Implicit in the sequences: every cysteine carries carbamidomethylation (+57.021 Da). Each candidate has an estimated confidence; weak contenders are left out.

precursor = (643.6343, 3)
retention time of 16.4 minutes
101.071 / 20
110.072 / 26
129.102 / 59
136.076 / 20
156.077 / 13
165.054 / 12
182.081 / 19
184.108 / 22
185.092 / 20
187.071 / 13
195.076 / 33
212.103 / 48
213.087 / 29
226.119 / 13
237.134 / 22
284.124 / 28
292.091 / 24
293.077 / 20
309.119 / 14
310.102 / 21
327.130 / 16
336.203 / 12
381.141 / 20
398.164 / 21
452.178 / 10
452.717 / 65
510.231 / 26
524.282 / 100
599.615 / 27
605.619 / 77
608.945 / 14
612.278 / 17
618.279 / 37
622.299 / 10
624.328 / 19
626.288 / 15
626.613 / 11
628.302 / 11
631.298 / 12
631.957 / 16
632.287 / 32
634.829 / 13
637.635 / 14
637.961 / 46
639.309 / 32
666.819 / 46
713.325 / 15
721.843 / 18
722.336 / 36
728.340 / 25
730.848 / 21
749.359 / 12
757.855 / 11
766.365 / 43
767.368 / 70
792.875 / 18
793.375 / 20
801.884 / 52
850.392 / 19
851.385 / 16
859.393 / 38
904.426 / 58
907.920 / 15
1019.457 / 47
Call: NPDAAQANKN(deam)HQDVRSY (high, 99%)
Elemental formula: C79H121N27O30
Backbone bonds with an ion: 13 of 16
Precursor neutral mass: 1927.881 Da
Order taken from the database: N8-K9, V14-S16
Fragment ions: y4 = 524.28, y16³⁺ = 605.62, y6 = 767.37, y7²⁺ = 452.72, y7 = 904.43, y14²⁺ = 801.88, b2 = 212.10, y8 = 1019.46, y11²⁺ = 666.82, precursor-NH3³⁺ = 637.96, y13²⁺ = 766.37, y15²⁺ = 859.39, y12-NH3²⁺ = 722.34, b2-NH3 = 195.08, y5 = 639.31, internal PD = 213.09, internal PDA = 284.12, y8²⁺ = 510.23, immonium H = 110.07, a2 = 184.11, b3-NH3 = 310.10, y12²⁺ = 730.85, b4 = 398.16, immonium Q = 101.07, internal PD-CO = 185.09, b4-NH3 = 381.14, immonium Y = 136.08, y14-NH3²⁺ = 793.38, y15-H2O²⁺ = 850.39, y1 = 182.08, y14-H2O²⁺ = 792.88, y12-H2O²⁺ = 721.84, b3 = 327.13, y16²⁺ = 907.92, b3-H2O = 309.12, precursor-H2O³⁺ = 637.64, internal DA = 187.07, y10²⁺ = 631.30, y6-H2O = 749.36, y13-NH3²⁺ = 757.86, b5-NH3 = 452.18, y10-H2O²⁺ = 622.30

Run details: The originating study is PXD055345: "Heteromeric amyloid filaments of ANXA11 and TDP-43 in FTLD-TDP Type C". Biological source: Homo sapiens. Experimental condition: material: prefrontal cortex, sarkosyl-insoluble filament extract; clinical group: FTLD-TDP type C; extract: sarkosyl-insoluble, chymotrypsin digest; fraction: 1. Cleaved with chymotrypsin. The instrument in this experiment was Q Exactive Plus; ions were fragmented by HCD.